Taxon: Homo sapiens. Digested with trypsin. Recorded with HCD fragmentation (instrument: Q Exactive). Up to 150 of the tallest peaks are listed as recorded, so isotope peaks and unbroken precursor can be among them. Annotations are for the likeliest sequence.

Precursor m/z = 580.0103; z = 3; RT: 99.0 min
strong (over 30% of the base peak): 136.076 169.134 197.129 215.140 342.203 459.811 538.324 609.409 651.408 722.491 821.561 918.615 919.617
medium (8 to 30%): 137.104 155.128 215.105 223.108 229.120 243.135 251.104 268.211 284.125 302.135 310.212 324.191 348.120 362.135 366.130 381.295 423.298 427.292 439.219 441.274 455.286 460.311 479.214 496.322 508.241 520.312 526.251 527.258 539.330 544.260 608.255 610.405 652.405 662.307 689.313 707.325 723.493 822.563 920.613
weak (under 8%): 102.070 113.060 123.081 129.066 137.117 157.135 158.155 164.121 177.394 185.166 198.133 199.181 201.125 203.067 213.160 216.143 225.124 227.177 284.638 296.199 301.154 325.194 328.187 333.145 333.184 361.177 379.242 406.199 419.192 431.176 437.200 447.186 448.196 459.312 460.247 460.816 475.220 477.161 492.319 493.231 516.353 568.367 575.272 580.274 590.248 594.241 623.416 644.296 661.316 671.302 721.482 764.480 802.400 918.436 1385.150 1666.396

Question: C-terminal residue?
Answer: Lysine, written K.

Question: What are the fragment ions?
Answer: 155.128 y1 | 268.211 y2 | 381.295 y3 | 496.322 y4 | 609.409 y5 | 722.491 y6 | 821.561 y7 | 918.615 y8 | 459.811 y8^2 | 516.353 y9^2 | 243.135 b2 | 342.203 b3 | 544.260 b5 | 707.325 b6 | 137.117 y1-H2O | 296.199 y5-H2O^2 | 225.124 b2-H2O | 324.191 b3-H2O | 439.219 b4-H2O | 526.251 b5-H2O | 689.313 b6-H2O | 802.400 b7-H2O | 215.140 a2 | 169.134 PV-CO internal | 185.166 IV-CO internal | 197.129 PV internal | 199.181 IL-CO internal | 201.125 LD-CO internal | 203.067 DS internal | 213.160 IV internal | 215.105 VD internal | 223.108 SY-CO internal | 227.177 IL internal | 229.120 LD internal | 251.104 SY internal | 284.125 VDS-H2O internal | 302.135 VDS internal | 310.212 LPV internal | 328.187 IVD internal | 348.120 DSY-H2O internal | 366.130 DSY internal | 423.298 LPVI internal | 441.274 VILD internal | 455.286 ILDI internal | 479.214 DSYL internal | 538.324 PVILD internal | 651.408 PVILDI internal | 136.076 imm. Y | 198.133 PV internal M+1 | 216.143 a2 M+1 | 325.194 b3-H2O M+1 | 460.311 y8^2 M+1 | 460.816 y8^2 M+2 | 527.258 b5-H2O M+1 | 539.330 PVILD internal M+1 | 723.493 y6 M+1 | 822.563 y7 M+1 | 919.617 y8 M+1 | 920.613 y8 M+2

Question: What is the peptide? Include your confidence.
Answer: EIVDSYLPVILDIIK[+8.0142] - 0.99

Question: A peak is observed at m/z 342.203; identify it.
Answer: m/z 342.203: b3, the first 3 residues (EIV), charge 1+.

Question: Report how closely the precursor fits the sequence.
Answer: Computed m/z 580.0091, giving +2.0 ppm error.

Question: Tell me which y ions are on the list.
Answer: y1, y2, y3, y4, y5, y6, y7, y8 and y9.

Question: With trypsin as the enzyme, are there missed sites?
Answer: No.